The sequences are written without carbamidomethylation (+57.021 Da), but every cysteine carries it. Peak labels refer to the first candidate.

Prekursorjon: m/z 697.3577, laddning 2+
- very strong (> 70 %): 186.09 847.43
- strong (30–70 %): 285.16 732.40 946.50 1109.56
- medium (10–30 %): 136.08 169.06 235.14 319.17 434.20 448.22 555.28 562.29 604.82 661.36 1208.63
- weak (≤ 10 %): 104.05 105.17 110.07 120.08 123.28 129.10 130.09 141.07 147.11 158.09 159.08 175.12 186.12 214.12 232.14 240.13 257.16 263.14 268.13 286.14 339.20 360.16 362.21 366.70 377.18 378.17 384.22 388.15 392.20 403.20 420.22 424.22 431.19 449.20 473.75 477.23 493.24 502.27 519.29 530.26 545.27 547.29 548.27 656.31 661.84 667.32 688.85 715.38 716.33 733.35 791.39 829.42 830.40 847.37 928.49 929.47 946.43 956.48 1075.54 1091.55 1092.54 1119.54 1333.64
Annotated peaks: 175.12: y1 +R; 232.14: y2 +G; 319.17: y3 +S; 434.20: y4 +D; 562.29: y5 +K; 661.36: y6 +V; 732.40: y7 +A; 366.70: y7++; 847.43: y8 +D; 424.22: y8++; 946.50: y9 +V; 473.75: y9++; 1109.56: y10 +Y; 555.28: y10++; 1208.63: y11 +V; 604.82: y11++; 661.84: y12++ +N; 186.09: b2 +AN; 285.16: b3 +V; 448.22: b4 +Y; 547.29: b5 +V; 733.35: b7 +DA; 1075.54: b10 +VKD; 545.27: y5-NH3; 715.38: y7-NH3; 829.42: y8-H2O; 830.40: y8-NH3; 928.49: y9-H2O; 929.47: y9-NH3; 1091.55: y10-H2O; 1092.54: y10-NH3; 169.06: b2-NH3; 268.13: b3-NH3; 431.19: b4-NH3; 530.26: b5-NH3; 716.33: b7-NH3; 158.09: a2; 257.16: a3; 420.22: a4; 519.29: a5; 688.85: parent-NH3++; 186.12: internal NV-CO; 214.12: internal NV; 235.14: internal VY-CO; 263.14: internal VY; 286.14: internal VDA; 362.21: internal VYV; 377.18: internal NVY; 378.17: internal YVD; 449.20: internal YVDA; 477.23: internal VYVD; 136.08: immonium Y
Proposed sequence: ANVYVDAVKDSGR
Conf.: 99%
Elemental formula: C59H96N18O21
Error: +0.8 ppm
Matched intensity: 90%
Backbone bonds with an ion: 12 of 12
Peptide ends: one end was not made by the enzyme
Order not fixed by the main ion series: none

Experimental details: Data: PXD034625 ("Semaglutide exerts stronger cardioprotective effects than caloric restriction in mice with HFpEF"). Taxonomy: Mus musculus. Proteins from plasma digested with trypsin, peptides fractionated offline (Dionex Ultimate 3000), separated by Easy-nLC 1200 and measured on Orbitrap Exploris 480 or Q Exactive HF; DDA library runs, DIA for samples. Experimental condition: material: blood plasma. Protein cleavage by trypsin. MS/MS fragmentation: HCD.